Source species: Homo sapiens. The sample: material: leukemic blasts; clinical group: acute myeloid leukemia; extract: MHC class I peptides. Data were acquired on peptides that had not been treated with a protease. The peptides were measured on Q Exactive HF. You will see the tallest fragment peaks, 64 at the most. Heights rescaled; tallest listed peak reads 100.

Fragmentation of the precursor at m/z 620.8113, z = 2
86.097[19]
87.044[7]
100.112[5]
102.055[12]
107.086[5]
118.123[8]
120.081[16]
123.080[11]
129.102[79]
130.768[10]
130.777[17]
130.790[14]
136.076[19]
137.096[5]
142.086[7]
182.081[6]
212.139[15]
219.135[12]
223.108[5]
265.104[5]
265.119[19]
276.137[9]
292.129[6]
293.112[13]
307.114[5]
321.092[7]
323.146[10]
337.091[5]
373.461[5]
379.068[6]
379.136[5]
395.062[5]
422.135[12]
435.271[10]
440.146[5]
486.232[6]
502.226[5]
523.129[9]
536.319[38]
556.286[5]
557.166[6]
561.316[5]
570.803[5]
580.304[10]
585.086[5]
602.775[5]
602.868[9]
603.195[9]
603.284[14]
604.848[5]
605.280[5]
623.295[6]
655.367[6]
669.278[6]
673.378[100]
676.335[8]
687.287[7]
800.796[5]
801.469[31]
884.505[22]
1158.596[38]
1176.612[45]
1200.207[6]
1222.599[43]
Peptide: EYM(+15.99)KHTRLF (firm)
Chemical formula: C56H85N15O15S | Calculated monoisotopic mass: 1239.6070 Da | Cleavages seen: 6 of 8 | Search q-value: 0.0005 | Source protein: Protein flightless-1 homolog (FLII, Q13045)
What each peak is:
- y3, 435.27
- y4, 536.32
- y5, 673.38
- y6, 801.47
- y8^2, 556.29
- b2, 293.11
- b3, 440.15
- y5-H2O, 655.37
- y7-CH4SO, 884.51
- b3-H2O, 422.14
- b5-H2O, 687.29
- a1, 102.06
- a2, 265.12
- imm. L/I, 86.10
- imm. F, 120.08
- imm. Y, 136.08